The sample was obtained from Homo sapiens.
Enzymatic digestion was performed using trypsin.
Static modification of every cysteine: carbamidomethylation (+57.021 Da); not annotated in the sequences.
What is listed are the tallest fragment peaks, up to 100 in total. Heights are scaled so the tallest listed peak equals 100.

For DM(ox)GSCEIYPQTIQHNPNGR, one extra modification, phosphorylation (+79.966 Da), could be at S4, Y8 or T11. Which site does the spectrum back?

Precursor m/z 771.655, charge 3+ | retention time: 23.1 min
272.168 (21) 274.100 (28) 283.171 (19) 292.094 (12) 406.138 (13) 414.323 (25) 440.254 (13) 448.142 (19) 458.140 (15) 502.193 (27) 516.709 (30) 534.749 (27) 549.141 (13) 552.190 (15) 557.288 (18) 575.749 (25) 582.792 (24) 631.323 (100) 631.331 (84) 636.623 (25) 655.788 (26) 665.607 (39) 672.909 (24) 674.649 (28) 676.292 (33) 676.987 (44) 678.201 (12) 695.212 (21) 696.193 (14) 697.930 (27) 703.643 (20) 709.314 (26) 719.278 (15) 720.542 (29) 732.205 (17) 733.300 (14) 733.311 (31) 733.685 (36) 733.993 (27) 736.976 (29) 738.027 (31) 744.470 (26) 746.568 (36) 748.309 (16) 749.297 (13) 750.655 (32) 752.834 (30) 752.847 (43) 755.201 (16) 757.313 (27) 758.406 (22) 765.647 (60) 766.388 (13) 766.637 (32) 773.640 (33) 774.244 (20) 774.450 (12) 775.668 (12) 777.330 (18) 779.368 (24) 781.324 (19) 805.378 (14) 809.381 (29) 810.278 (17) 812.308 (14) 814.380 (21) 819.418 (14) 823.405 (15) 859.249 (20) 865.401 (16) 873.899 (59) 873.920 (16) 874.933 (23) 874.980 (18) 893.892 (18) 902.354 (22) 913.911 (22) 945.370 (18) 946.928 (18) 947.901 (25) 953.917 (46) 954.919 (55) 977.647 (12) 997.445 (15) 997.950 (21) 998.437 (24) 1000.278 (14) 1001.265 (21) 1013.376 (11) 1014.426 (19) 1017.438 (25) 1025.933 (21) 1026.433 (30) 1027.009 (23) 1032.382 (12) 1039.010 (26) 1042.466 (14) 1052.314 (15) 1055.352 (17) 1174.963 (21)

The modification is assigned to Y8: DM(ox)GSCEIY(ph)PQTIQHNPNGR. The modification must be on Y8, not on T11, to fit y10++ at 582.792, y11++ at 631.323 and b8+ at 1052.314. There is a fit between y12++ at 752.834, y14++ at 873.899 and y15++ at 953.917 and Y8, and none between y12++ at 752.834, y14++ at 873.899 and y15++ at 953.917 and S4.

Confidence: 0.99
Fragment assignments:
| m/z | ion |
|---|---|
| 292.094 | a3+ |
| 549.141 | b5-H2O+ |
| 557.288 | y5+ |
| 582.792 | y10++ |
| 631.323 | y11++ |
| 696.193 | b6+ |
| 733.311 | y18+++ |
| 752.834 | y12++ |
| 765.647 | p-H2O+++ |
| 805.378 | y7-NH3+ |
| 809.381 | y13++ |
| 865.401 | y14-NH3++ |
| 873.899 | y14++ |
| 953.917 | y15++ |
| 997.445 | y16++ |
| 997.950 | y16++ isotope |
| 1017.438 | y17-NH3++ |
| 1025.933 | y17++ |
| 1026.433 | y17++ isotope |
| 1052.314 | b8+ |